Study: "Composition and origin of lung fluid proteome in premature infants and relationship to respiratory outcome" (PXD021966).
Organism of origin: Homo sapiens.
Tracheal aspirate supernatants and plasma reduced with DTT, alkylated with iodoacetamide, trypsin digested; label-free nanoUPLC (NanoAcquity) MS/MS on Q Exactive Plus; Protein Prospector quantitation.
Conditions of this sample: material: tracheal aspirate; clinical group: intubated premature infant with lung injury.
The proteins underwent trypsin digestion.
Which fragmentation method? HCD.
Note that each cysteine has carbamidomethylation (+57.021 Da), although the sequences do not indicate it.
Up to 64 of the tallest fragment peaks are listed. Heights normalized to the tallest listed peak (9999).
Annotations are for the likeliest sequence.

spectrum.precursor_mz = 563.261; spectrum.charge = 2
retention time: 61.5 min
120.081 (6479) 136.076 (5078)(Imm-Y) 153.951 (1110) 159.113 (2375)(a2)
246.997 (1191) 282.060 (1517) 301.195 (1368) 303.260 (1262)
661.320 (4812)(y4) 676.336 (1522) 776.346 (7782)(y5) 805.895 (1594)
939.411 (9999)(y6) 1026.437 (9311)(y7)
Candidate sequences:
- VSYDWNWR | high
Mods: none
Elemental formula: C53H68N14O14
Theoretical neutral mass: 1124.5039 Da
Share of listed intensity explained: 71%
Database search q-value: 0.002
Species: Homo sapiens
Specificity: one end was not made by the enzyme
Residues the ladder does not order: W5-R8